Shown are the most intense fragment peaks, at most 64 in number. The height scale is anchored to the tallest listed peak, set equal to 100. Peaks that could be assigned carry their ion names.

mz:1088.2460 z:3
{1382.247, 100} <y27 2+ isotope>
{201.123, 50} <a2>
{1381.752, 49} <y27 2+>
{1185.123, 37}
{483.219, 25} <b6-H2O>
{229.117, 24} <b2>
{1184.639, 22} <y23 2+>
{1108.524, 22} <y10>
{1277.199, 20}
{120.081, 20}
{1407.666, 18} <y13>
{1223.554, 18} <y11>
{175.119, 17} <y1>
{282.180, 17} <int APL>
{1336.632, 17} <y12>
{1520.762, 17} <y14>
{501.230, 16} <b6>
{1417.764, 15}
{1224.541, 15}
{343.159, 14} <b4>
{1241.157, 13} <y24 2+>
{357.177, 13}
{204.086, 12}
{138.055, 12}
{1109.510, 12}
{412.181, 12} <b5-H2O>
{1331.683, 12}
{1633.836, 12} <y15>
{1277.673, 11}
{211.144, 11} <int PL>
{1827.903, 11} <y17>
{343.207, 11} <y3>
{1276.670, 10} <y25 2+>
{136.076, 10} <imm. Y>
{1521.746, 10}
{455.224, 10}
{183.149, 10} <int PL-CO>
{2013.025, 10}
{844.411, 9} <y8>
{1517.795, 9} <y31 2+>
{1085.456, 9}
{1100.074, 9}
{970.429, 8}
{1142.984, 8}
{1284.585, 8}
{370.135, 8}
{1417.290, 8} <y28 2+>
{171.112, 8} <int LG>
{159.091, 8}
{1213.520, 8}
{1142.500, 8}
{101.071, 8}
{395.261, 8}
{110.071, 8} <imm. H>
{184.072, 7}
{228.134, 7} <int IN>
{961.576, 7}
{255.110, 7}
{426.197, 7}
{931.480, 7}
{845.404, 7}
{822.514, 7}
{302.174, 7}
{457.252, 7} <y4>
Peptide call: DLGGSAPLAIGLSVALGHLLAIDYTGC(+57.02)GINPAR [high]
PTMs: carbamidomethylation on C27 | Precursor error: -0.6 ppm | Share of listed intensity explained: 62% | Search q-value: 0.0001 | Organism: Mus musculus

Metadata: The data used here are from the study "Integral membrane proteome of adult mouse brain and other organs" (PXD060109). Species: Mus musculus. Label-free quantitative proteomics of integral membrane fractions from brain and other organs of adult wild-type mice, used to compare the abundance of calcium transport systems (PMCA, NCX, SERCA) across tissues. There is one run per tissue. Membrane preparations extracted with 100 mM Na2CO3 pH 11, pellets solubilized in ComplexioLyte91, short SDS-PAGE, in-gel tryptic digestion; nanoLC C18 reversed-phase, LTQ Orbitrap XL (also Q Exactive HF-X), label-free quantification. Sample details: genotype: wild type; material: intestine; extract: integral membrane fraction (carbonate-extracted); time: adult. The digest was prepared with trypsin.